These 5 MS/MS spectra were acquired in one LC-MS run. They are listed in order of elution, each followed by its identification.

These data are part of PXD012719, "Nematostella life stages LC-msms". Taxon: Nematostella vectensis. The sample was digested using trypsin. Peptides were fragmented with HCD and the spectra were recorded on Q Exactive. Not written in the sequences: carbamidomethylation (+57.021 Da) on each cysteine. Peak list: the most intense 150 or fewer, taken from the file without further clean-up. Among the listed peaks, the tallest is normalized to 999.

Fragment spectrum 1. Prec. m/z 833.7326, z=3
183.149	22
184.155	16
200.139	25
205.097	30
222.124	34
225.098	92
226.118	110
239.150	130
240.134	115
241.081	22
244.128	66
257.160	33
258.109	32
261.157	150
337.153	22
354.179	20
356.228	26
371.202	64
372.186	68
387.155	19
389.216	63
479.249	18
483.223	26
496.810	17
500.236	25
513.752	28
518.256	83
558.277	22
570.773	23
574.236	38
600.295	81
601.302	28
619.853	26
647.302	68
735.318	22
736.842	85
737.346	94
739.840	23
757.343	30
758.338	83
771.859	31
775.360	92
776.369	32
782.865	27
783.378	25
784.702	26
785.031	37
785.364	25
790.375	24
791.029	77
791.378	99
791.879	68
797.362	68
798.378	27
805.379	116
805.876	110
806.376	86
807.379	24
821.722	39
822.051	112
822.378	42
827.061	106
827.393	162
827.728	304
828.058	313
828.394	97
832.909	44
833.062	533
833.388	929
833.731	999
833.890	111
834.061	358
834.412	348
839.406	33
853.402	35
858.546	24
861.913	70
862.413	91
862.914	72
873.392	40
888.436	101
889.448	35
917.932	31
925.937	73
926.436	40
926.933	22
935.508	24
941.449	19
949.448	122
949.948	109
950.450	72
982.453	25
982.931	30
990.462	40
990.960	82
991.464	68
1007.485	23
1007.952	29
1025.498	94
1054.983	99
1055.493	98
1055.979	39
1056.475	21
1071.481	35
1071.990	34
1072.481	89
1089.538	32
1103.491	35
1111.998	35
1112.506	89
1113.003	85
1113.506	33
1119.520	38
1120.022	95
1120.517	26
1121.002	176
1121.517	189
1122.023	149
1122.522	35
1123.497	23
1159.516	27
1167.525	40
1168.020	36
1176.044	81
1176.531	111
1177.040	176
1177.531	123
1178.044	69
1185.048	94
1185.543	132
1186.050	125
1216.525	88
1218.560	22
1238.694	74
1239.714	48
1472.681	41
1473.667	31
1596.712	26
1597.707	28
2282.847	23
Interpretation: KQVEDERTELEDHLQEEQNK isolated at M+2 99%
Explained peaks:
239.150	b2-H2O
240.134	b2-NH3
244.128	y2-NH3
257.160	b2
258.109	int. QE
261.157	y2
356.228	b3
371.202	y3-H2O
372.186	y3-NH3
389.216	y3
500.236	y4-H2O
518.256	y4
558.277	b9++
570.773	y9++
600.295	b5
601.302	b5 isotope
647.302	y5
736.842	b12++
737.346	b12++ isotope
757.343	y6-H2O
758.338	y6-NH3
775.360	y6
776.369	y6 isotope
798.378	y13-NH3++
805.379	b13++
805.876	b13++ isotope
806.376	b13++ 2nd isotope
827.061	prec-H2O+++
827.393	prec-H2O+++ isotope
827.728	prec-H2O+++ 2nd isotope
828.058	prec-H2O+++ 3rd isotope
833.062	prec+++
853.402	b14-NH3++
861.913	b14++
862.413	b14++ isotope
862.914	b14++ 2nd isotope
888.436	y7
925.937	b15++
926.436	b15++ isotope
926.933	b15++ 2nd isotope
949.448	y15++
949.948	y15++ isotope
950.450	y15++ 2nd isotope
990.462	b16++
990.960	b16++ isotope
991.464	b16++ 2nd isotope
1007.485	y8-H2O
1025.498	y8
1054.983	b17++
1055.493	b17++ isotope
1071.481	y17++
1071.990	y17++ isotope
1111.998	y18-H2O++
1112.506	y18-NH3++
1113.003	y18-NH3++ isotope
1113.506	y18-NH3++ 2nd isotope
1121.002	y18++
1123.497	y9-NH3
1167.525	b19-NH3++
1168.020	b19-NH3++ isotope
1176.044	b19++
1176.531	y19-NH3++
1177.040	y19-NH3++ isotope
1185.048	y19++
1185.543	y19++ isotope
1186.050	y19++ 2nd isotope
1472.681	b12

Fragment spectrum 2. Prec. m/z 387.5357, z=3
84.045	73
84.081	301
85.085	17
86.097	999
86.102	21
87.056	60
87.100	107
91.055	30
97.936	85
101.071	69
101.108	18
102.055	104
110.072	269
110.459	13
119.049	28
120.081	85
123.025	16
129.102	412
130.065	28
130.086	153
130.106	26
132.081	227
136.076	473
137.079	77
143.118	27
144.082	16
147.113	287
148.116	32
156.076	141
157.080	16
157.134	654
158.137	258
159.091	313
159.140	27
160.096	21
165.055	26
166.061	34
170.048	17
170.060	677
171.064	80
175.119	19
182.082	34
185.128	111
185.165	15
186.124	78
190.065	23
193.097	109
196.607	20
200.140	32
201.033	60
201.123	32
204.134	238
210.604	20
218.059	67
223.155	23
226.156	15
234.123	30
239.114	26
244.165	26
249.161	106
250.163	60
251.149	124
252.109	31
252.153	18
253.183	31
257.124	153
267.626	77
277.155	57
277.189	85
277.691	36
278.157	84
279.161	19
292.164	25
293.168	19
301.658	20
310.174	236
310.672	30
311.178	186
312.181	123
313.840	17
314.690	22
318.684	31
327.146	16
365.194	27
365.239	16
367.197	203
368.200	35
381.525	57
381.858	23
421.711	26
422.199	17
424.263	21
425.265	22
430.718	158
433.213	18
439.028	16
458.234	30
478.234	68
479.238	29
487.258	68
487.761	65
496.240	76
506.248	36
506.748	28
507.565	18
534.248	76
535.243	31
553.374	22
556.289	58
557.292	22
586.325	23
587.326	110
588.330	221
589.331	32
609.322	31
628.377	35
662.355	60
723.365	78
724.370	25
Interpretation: WLHNIEYGK isolated at M+1 99%
Explained peaks:
84.045	immonium E-H2O
84.081	immonium K-NH3
85.085	immonium K-NH3 isotope
86.097	immonium L/I
87.056	immonium N
87.100	immonium L/I isotope
101.108	immonium K
102.055	immonium E
110.072	immonium H
129.102	y1-H2O
130.086	y1-NH3
130.106	y1-H2O isotope
136.076	immonium Y
137.079	immonium Y isotope
147.113	y1
148.116	y1 isotope
159.091	immonium W
160.096	immonium W isotope
186.124	y2-H2O
204.134	y2
267.626	b4-NH3++
365.194	int. LHN
367.197	y3
368.200	y3 isotope
381.525	prec-NH3+++
381.858	prec-NH3+++ isotope
421.711	y7-H2O++
422.199	y7-NH3++
430.718	y7++
478.234	y4-H2O
479.238	y4-H2O isotope
487.258	y8++
487.761	y8++ isotope
496.240	y4
534.248	b4-NH3
609.322	y5
723.365	y6
724.370	y6 isotope

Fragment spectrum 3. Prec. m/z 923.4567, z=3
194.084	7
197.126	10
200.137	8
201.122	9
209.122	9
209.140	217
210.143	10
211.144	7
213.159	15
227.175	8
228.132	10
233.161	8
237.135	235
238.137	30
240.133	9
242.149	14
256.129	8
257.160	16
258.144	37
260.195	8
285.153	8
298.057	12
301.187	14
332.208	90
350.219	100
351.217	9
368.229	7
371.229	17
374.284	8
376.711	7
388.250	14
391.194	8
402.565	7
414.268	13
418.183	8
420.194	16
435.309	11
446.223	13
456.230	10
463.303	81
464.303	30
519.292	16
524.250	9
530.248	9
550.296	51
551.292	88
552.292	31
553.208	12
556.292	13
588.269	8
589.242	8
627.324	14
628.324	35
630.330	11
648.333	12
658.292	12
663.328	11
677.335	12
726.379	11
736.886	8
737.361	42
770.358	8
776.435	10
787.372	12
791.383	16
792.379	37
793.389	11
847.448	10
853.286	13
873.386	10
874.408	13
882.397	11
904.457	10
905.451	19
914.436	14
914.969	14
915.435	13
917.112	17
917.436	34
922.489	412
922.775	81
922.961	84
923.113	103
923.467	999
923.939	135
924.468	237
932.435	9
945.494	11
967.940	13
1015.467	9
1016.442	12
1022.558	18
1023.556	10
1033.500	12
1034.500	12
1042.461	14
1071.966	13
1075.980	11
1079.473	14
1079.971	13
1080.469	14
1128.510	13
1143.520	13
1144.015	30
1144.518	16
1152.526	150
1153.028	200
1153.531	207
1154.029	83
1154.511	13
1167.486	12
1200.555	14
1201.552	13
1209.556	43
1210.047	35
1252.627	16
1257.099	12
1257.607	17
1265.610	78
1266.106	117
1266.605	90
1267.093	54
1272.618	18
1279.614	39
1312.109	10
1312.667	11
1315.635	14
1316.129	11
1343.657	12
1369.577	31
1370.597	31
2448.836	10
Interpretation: HVILPGSEHDDDAKDDVFKEMLQK isolated at M+2 90%
Explained peaks:
200.137	int. AK
209.140	a2
210.143	a2 isotope
211.144	int. LP
213.159	int. VI
227.175	int. IL
237.135	b2
238.137	b2 isotope
242.149	int. LQ
257.160	y2-H2O
258.144	y2-NH3
332.208	b3-H2O
350.219	b3
371.229	y3-NH3
388.250	y3
435.309	a4
463.303	b4
464.303	b4 isotope
519.292	y4
630.330	y5-H2O
648.333	y5
658.292	b12++
726.379	y12++
776.435	y6
917.112	prec-NH3+++
1022.558	y8
1023.556	y8 isotope
1143.520	y20-H2O++
1144.015	y20-NH3++
1144.518	y20-NH3++ isotope
1152.526	y20++
1153.028	y20++ isotope
1153.531	y20++ 2nd isotope
1154.029	y20++ 3rd isotope
1200.555	b11
1201.552	b11 isotope
1252.627	y10
1257.099	y22-NH3++
1257.607	y22-NH3++ isotope
1265.610	y22++
1266.106	y22++ isotope
1266.605	y22++ 2nd isotope

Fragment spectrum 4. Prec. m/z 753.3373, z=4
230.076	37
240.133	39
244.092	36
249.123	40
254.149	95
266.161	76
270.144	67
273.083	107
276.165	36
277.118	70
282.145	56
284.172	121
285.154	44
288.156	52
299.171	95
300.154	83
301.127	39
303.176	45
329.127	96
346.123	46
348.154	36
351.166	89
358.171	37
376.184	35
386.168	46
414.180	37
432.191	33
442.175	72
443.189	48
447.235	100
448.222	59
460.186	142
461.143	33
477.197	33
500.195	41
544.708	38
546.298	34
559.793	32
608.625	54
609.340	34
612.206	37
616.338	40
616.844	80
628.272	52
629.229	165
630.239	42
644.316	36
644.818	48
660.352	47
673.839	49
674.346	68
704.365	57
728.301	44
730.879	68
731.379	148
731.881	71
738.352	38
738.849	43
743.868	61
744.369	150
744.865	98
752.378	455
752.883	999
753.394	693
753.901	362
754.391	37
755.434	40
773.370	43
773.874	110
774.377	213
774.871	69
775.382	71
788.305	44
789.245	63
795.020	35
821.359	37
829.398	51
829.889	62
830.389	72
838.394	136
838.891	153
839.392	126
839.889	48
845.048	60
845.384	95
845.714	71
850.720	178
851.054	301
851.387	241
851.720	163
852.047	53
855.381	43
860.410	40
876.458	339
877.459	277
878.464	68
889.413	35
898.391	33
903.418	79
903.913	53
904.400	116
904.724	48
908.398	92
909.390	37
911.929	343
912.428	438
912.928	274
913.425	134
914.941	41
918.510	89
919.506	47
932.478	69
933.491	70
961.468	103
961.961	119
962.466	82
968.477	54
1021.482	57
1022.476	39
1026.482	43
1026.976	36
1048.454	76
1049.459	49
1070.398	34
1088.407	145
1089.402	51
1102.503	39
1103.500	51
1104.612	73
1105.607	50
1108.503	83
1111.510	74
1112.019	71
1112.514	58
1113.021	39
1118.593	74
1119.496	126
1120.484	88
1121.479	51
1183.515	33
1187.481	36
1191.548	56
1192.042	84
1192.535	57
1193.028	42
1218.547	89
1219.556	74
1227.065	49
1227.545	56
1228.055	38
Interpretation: EGICPACGNEVFEAEKVACNNNVYHK isolated at M+1 99%
Explained peaks:
266.161	y2-H2O
282.145	b3-H2O
284.172	y2
300.154	b3
329.127	int. CPA
348.154	int. FEA
376.184	int. EVF
432.191	a4
442.175	b4-H2O
447.235	y3
460.186	b4
461.143	int. CGNE
477.197	int. FEAE
500.195	int. PACGN
546.298	y4
628.272	b6
629.229	int. PACGNE
660.352	y5
673.839	y11++
674.346	y11++ isotope
738.352	y12++
738.849	y12++ isotope
773.874	y13++
774.377	y6
775.382	y6 isotope
788.305	b7
829.398	y14-H2O++
829.889	y14-NH3++
830.389	y14-NH3++ isotope
838.394	y14++
838.891	y14++ isotope
839.392	y14++ 2nd isotope
839.889	y14++ 3rd isotope
850.720	y22+++
851.054	y22+++ isotope
851.387	y22+++ 2nd isotope
851.720	y22+++ 3rd isotope
903.418	y15-NH3++
903.913	y15-NH3++ isotope
911.929	y15++
912.428	y15++ isotope
912.928	y15++ 2nd isotope
913.425	y15++ 3rd isotope
961.468	y16++
1048.454	y8
1049.459	y8 isotope
1070.398	b10-H2O
1088.407	b10
1089.402	b10 isotope
1102.503	y19-H2O++
1111.510	y19++
1112.019	y19++ isotope
1112.514	y19++ 2nd isotope
1113.021	y19++ 3rd isotope
1119.496	y9
1187.481	b11
1191.548	y20++
1192.042	y20++ isotope
1192.535	y20++ 2nd isotope
1193.028	y20++ 3rd isotope
1218.547	y10
1219.556	y10 isotope
1227.065	y21++

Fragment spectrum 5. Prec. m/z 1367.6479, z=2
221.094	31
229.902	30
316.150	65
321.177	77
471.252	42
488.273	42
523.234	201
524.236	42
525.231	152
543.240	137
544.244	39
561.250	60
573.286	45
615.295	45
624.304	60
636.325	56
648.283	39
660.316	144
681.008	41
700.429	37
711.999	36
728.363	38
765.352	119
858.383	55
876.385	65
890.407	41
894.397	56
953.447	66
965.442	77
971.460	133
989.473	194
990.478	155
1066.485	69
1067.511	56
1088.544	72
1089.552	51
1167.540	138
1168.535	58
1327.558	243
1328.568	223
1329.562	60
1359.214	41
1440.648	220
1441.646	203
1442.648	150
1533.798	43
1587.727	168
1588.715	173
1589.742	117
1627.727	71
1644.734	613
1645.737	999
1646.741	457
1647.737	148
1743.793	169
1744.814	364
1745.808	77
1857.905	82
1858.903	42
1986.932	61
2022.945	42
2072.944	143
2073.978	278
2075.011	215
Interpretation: VGSTSEVSELVGFLCTTAEELSDSSK isolated at M+2 99%
Explained peaks:
316.150	int. SEV
321.177	y3
523.234	y5
524.236	y5 isotope
543.240	b6-H2O
544.244	b6-H2O isotope
561.250	b6
636.325	y6
660.316	b7
765.352	y7
858.383	b9-H2O
876.385	b9
894.397	y8
965.442	y9
971.460	b10-H2O
989.473	b10
990.478	b10 isotope
1066.485	y10
1088.544	b11
1089.552	b11 isotope
1167.540	y11
1168.535	y11 isotope
1327.558	y12
1328.568	y12 isotope
1329.562	y12 2nd isotope
1440.648	y13
1441.646	y13 isotope
1442.648	y13 2nd isotope
1587.727	y14
1627.727	y15-NH3
1644.734	y15
1645.737	y15 isotope
1646.741	y15 2nd isotope
1647.737	y15 3rd isotope
1743.793	y16
2072.944	y19